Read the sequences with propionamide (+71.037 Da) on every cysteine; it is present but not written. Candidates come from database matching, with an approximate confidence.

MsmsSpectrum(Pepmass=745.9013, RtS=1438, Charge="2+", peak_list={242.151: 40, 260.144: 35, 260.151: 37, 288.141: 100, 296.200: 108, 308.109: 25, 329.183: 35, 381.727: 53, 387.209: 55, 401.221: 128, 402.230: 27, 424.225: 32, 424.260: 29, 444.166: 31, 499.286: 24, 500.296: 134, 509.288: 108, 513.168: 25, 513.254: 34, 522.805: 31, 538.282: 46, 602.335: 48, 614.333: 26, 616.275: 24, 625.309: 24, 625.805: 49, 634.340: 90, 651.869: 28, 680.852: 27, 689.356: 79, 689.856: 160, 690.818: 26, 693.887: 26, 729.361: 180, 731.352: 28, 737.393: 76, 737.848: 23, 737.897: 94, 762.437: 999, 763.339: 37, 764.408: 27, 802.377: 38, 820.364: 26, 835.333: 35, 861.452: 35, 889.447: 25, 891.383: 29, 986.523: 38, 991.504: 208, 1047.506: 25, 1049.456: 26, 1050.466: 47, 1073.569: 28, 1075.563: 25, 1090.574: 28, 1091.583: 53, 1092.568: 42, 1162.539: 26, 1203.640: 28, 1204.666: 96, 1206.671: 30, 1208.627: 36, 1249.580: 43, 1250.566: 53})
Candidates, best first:
1. ICLVNDPRPQHK (prob. 99%)
Elemental formula: C64H107N21O18S | Precursor mass error: +3.8 ppm | Source protein: Bleomycin hydrolase (BLMH, Q13867) | Taxon: Homo sapiens | Order taken from the database: P7-R8, P9-K12
Assignments: 509.288 -> y4 | 762.437 -> y6 | 381.727 -> y6++ | 991.504 -> y8 | 1090.574 -> y9 | 1203.640 -> y10 | 602.335 -> y10++ | 689.356 -> y11++ | 288.141 -> b2 | 401.221 -> b3 | 500.296 -> b4 | 614.333 -> b5 | 729.361 -> b6 | 1073.569 -> y9-NH3 | 680.852 -> y11-NH3++ | 260.144 -> a2 | 737.393 -> precursor-NH3++ | 387.209 -> int. CLV | 737.897 -> precursor-NH3++ M+1

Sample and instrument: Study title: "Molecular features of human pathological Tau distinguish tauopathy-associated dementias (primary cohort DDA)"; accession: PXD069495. Sample origin: Homo sapiens. Recorded for this sample: material: cerebral cortex; clinical group: Alzheimer disease; extract: sarkosyl-insoluble fraction. Proteins were digested with trypsin. The spectra were recorded on timsTOF Pro.